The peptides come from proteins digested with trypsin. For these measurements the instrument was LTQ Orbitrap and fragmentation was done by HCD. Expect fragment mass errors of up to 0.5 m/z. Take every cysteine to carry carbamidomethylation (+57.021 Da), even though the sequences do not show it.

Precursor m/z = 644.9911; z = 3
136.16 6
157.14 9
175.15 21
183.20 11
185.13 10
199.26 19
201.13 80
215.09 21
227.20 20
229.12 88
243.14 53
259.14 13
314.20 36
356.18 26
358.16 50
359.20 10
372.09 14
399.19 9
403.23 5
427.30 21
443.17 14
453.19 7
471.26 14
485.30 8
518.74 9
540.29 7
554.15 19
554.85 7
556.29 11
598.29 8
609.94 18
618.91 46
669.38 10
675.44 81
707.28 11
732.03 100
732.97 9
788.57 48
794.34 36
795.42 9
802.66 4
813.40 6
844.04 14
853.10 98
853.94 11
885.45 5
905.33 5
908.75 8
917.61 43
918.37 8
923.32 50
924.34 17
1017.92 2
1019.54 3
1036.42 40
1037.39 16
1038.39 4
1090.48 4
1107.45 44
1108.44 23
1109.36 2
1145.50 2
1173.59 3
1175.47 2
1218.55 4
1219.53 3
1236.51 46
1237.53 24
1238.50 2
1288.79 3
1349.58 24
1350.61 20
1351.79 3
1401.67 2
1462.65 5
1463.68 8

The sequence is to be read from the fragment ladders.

At charge 3+, a precursor m/z of 644.9911 gives a neutral mass of 1931.951 Da.

y-ion series, C-terminus onward, starting at 19.018 (water plus a proton):
y1 175.15: +156.13 = R
y? 707.28: +532.13 = an open gap
y? 794.34: +87.06 = S
y? 923.32: +128.98 = E
y? 1036.42: +113.10 = L/I
y? 1107.45: +71.03 = A
y? 1236.51: +129.06 = E
y? 1349.58: +113.07 = L/I
y? 1462.65: +113.07 = L/I
Whole peptide (MH+) minus the last y ion: 470.31 = an open gap

From a start of one proton (1.007), the b ions read from the N-terminal end:
b2 229.12: +228.11 = a mass that would fit D + L/I, or E + V, or M + P, or N + N
b3 358.16: +129.04 = E
b4 471.26: +113.10 = L/I

Together the steps give <228.11>ELLLEALES<532.13>R, with each open stretch written as its mass. L stands for leucine or isoleucine, which have the same mass.

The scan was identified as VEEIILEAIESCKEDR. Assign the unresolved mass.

Gap 228.11 -> VE (228.111)
Gap 532.13 -> C[+57.0215]KED (532.195)
Calculated mass 1931.951 Da; observed 1931.951 Da.

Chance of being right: 0.99
Peak labels: 175.15 (y1), 707.28 (y5), 794.34 (y6), 923.32 (y7), 1036.42 (y8), 518.74 (y8++), 1107.45 (y9), 554.15 (y9++), 1236.51 (y10), 618.91 (y10++), 1349.58 (y11), 675.44 (y11++), 1462.65 (y12), 732.03 (y12++), 788.57 (y13++), 853.10 (y14++), 917.61 (y15++), 229.12 (b2), 358.16 (b3), 471.26 (b4), 157.14 (y1-H2O), 905.33 (y7-H2O), 1090.48 (y9-NH3), 1218.55 (y10-H2O), 609.94 (y10-H2O++), 844.04 (y14-H2O++), 453.19 (b4-H2O), 813.40 (b14-H2O++), 201.13 (a2), 443.17 (a4), 556.29 (a5), 669.38 (a6), 359.20 (b3 iso1), 795.42 (y6 iso1), 924.34 (y7 iso1), 1037.39 (y8 iso1), 1108.44 (y9 iso1), 1219.53 (y10-H2O iso1), 1237.53 (y10 iso1), 1350.61 (y11 iso1)